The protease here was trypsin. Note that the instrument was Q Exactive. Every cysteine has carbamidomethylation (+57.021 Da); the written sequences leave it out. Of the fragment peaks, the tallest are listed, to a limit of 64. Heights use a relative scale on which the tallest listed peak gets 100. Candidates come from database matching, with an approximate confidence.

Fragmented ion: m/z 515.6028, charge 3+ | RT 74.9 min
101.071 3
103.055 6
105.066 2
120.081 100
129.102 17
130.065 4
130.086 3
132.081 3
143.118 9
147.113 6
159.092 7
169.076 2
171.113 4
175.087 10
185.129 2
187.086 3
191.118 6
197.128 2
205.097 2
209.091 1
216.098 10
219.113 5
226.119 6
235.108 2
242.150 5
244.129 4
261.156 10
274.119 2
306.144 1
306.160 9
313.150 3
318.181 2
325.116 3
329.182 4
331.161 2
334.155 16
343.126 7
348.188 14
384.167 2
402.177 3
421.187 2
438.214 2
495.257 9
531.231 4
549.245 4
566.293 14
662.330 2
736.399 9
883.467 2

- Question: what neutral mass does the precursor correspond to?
  It comes to 1543.787 Da, via (m/z − 1.00728) × 3.

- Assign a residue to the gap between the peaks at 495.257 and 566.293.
  They sit 71.036 apart, and that matches alanine (A) (residue mass 71.037).

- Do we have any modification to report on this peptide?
  The answer is no.

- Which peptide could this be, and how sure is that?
  1) FWSQIFGIAFSNK 99%

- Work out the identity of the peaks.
  147.113 -> y1, 261.156 -> y2, 348.188 -> y3, 495.257 -> y4, 566.293 -> y5, 736.399 -> y7, 883.467 -> y8, 334.155 -> b2, 421.187 -> b3, 549.245 -> b4, 662.330 -> b5, 129.102 -> y1-H2O, 130.086 -> y1-NH3, 244.129 -> y2-NH3, 331.161 -> y3-NH3, 531.231 -> b4-H2O, 306.160 -> a2, 143.118 -> internal GI-CO, 171.113 -> internal GI, 185.129 -> internal IA, 191.118 -> internal AF-CO, 205.097 -> internal FG, 216.098 -> internal SQ, 219.113 -> internal AF, 235.108 -> internal FS, 242.150 -> internal QI, 274.119 -> internal WS, 306.144 -> internal AFS, 318.181 -> internal IFG, 329.182 -> internal SQI, 384.167 -> internal WSQ-H2O, 402.177 -> internal WSQ, 101.071 -> imm. Q, 120.081 -> imm. F, 159.092 -> imm. W

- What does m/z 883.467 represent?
  m/z 883.467 is y8: the last 8 residues (FGIAFSNK), charge 1+.